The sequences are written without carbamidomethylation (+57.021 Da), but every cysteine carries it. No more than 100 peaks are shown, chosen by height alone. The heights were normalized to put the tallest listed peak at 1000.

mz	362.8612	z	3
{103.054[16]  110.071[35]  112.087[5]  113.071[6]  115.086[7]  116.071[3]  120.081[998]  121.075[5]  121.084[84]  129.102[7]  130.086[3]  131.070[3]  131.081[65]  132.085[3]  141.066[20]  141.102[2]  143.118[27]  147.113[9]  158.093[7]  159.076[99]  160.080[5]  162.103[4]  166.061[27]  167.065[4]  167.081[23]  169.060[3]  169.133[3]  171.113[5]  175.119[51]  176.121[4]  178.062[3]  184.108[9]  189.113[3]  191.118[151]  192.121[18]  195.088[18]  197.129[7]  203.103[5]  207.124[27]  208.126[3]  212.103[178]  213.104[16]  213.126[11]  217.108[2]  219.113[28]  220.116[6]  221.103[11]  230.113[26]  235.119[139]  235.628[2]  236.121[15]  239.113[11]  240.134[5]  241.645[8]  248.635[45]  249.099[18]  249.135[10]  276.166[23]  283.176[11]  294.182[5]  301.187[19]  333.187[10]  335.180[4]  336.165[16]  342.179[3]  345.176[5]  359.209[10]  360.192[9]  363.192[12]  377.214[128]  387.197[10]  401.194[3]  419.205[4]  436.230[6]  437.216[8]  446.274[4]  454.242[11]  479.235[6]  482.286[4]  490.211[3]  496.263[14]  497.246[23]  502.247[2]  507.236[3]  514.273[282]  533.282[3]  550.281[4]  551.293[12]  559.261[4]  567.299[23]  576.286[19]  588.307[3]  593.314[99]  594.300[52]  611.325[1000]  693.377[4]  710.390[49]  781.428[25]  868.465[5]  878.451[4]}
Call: FASAVPHTTR
Reliability: 0.99
Modifications: none | Elemental formula: C48H75N15O14 | Mass error: -0.0 ppm | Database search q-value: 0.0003 | Neutral mass: 1085.562 Da | Stretches of unproven order: F1-A2
Interpreted peaks: H immonium 110.071, R-NH3 immonium 112.087, F immonium 120.081, F immonium 13C 121.084, internal-AS-CO 131.081, internal-AS-CO 13C 132.085, internal-AS-H2O 141.066, internal-AV-CO 143.118, y1-NH3 158.093, internal-AS 159.076, internal-AS 13C 160.080, internal-VP-CO 169.133, internal-AV 171.113, y1 175.119, y1 13C 176.121, y3²⁺ 189.113, a2 191.118, a2 13C 192.121, internal-VP 197.129, internal-TT 203.103, internal-PH-CO 207.124, internal-PH-CO 13C 208.126, internal-ASA-H2O 212.103, internal-ASA-H2O 13C 213.104, b2 219.113, b2 13C 220.116, internal-HT-H2O 221.103, internal-ASA 230.113, internal-PH 235.119, internal-PH 13C 236.121, internal-HT 239.113, y4-H2O²⁺ 248.635, y4-H2O²⁺ 13C 249.135, y2 276.166, internal-PHT 336.165, y3-NH3 360.192, y3 377.214, internal-PHTT 437.216, y4-H2O 496.263, y4-NH3 497.246, y4 514.273, y5-H2O 593.314, y5-NH3 594.300, y5 611.325, y6 710.390, y7 781.428, y8 868.465

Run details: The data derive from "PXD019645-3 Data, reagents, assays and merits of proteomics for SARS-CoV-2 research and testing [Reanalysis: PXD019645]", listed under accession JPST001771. Sample conditions: material: cells. Proteins were cut into peptides with trypsin. Acquired on Orbitrap Fusion Lumos.